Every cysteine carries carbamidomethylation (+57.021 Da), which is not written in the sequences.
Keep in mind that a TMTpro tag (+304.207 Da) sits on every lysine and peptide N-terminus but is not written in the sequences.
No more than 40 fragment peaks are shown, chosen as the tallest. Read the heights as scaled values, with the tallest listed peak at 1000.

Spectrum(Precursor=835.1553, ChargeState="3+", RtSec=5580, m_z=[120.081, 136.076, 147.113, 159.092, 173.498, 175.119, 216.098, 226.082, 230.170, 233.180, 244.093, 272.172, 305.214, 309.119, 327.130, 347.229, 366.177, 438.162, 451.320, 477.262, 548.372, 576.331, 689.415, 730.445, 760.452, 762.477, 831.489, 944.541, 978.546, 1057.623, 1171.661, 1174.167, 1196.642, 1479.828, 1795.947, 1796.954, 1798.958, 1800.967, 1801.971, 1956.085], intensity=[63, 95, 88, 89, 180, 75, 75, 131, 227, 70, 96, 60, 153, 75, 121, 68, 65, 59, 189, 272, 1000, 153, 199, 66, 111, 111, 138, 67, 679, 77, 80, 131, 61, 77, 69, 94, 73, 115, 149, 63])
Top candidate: GDVLAAWSGIRPLVTDPK (0.90)
Modifications: only the fixed ones
Error: -0.6 ppm
Intensity explained: 53%
Backbone bonds with an ion: 7 of 17
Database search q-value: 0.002
Precursor neutral mass: 2502.444 Da
Order not shown by the fragments: G1-D2, W7-D16
Ion assignments: 159.09 (immonium W); 305.21 (whole tag); 451.32 (y1); 477.26 (b2); 548.37 (y2); 576.33 (b3); 689.42 (b4); 760.45 (b5); 831.49 (b6); 978.55 (b16^2); 1956.09 (b16)

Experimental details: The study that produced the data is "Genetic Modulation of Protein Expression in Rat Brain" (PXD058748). Source organism: Rattus norvegicus. The sample: material: whole brain. The digestion used trypsin. Measured on Orbitrap Fusion (HCD).